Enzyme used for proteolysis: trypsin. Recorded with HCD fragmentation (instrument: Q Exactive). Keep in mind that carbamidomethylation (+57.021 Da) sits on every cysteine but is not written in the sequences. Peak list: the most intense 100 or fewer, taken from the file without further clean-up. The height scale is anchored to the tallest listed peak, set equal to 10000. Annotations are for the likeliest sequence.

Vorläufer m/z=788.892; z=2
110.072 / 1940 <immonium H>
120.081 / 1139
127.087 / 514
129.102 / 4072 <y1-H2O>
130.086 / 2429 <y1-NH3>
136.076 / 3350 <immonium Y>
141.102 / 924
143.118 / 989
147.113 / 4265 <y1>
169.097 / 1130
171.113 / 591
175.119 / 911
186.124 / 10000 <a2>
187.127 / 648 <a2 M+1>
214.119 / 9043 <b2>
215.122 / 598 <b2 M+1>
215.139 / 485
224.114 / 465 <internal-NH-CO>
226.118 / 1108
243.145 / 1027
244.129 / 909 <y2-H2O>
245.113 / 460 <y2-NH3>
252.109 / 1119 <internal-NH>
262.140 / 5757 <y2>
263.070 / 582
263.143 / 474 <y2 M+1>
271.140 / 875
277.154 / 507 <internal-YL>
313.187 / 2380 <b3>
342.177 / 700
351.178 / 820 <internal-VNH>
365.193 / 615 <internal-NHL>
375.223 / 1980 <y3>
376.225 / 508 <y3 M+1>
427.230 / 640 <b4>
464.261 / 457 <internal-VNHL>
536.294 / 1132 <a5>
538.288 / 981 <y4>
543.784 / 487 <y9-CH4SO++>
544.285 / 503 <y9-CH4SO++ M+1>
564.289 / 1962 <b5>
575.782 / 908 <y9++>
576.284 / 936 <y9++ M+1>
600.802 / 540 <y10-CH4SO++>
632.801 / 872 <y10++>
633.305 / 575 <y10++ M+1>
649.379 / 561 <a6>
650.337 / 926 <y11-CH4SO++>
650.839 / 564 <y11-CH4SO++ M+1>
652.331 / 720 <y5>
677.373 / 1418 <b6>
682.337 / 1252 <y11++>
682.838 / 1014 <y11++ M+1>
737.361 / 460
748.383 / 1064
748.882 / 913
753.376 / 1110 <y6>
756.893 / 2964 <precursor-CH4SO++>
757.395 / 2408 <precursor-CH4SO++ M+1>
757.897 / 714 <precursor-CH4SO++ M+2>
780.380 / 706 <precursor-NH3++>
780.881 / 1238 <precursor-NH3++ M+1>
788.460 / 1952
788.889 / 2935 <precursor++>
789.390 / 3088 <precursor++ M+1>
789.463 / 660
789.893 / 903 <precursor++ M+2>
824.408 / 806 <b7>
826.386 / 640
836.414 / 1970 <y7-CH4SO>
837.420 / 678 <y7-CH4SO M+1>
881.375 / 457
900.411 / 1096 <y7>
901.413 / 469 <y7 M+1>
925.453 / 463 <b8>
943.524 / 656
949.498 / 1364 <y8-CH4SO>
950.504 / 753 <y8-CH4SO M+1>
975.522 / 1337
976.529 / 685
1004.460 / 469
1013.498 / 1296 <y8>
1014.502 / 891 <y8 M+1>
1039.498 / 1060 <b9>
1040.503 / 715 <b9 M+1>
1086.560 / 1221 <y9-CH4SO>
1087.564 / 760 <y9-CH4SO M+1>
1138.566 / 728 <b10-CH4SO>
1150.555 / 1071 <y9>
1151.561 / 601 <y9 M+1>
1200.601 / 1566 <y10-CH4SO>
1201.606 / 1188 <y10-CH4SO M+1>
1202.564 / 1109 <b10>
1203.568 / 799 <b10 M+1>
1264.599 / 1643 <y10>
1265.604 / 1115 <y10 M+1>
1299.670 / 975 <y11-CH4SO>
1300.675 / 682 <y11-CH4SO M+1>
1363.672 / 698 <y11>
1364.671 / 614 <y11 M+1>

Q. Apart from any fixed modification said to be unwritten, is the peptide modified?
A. Yes, it bears oxidation on M7.

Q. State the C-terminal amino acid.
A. Lysine, symbol K.

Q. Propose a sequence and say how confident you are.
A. NVVNHLM[Oxidation]TNYLDK (confidence 99%)

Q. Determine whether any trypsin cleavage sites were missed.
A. Count: 0.